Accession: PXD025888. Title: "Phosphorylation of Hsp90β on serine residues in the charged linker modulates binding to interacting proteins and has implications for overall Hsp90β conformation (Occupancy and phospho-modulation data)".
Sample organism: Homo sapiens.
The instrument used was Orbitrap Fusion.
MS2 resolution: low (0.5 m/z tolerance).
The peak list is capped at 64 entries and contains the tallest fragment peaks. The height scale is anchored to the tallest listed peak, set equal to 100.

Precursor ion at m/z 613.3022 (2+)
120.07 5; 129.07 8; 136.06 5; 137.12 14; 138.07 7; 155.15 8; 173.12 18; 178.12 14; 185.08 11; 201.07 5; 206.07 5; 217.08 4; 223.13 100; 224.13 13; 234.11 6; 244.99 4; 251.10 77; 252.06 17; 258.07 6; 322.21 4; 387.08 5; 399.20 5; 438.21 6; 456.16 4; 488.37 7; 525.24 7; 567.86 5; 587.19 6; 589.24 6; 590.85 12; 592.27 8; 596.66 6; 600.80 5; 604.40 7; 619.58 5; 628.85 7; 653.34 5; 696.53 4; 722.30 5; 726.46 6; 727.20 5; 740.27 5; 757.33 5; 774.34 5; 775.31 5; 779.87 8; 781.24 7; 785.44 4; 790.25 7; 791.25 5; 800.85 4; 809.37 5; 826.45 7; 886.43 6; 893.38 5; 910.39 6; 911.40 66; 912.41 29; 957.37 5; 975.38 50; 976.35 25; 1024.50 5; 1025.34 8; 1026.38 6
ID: no reliable match
Observed mass: 1224.590 Da